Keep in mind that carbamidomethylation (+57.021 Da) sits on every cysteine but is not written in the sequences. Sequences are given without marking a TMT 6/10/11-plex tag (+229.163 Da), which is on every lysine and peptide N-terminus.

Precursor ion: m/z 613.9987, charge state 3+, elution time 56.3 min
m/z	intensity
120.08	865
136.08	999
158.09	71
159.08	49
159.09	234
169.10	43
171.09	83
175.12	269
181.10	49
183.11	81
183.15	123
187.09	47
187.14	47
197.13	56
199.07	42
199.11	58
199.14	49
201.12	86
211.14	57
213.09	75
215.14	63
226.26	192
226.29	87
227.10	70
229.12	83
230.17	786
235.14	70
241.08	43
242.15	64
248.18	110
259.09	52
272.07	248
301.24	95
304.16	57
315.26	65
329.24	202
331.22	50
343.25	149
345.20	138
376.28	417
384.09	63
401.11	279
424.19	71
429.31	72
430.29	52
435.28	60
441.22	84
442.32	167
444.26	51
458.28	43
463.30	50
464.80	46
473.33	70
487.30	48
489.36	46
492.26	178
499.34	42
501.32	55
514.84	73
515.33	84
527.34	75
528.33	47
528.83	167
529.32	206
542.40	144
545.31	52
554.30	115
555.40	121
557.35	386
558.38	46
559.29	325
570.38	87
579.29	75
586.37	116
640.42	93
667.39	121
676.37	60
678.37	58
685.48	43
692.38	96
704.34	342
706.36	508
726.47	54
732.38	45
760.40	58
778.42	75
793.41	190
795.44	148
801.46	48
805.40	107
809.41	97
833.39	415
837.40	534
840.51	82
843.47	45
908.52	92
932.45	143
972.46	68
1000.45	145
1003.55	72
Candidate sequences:
#1 DFPDEVLQLIHER (0.99)
Mods: only the fixed ones; Calculated mass: 1838.9730 Da; Mass error: +0.7 ppm; Matched intensity: 29%; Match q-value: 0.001; Species: Homo sapiens; Order taken from the database: P3-D4
Assigned peaks:
120.08: imm(F)
158.09: y1-NH3
175.12: y1
230.17: intact tag
304.16: y2
345.20: b1
424.19: y3-NH3
441.22: y3
492.26: b2
554.30: y4
667.39: y5
704.34: b4
760.40: b11-NH3 2+
778.42: y6-NH3
795.44: y6
833.39: b5
908.52: y7
932.45: b6

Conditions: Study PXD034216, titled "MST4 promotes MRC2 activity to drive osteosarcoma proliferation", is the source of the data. Origin (species): Homo sapiens. Conditions of this sample: strain: SaOS-2; material: osteosarcoma cells; tmt mix: MST4 overexpression and empty vector control, three replicates each. Cleaved with trypsin. Setup: Orbitrap Fusion, HCD.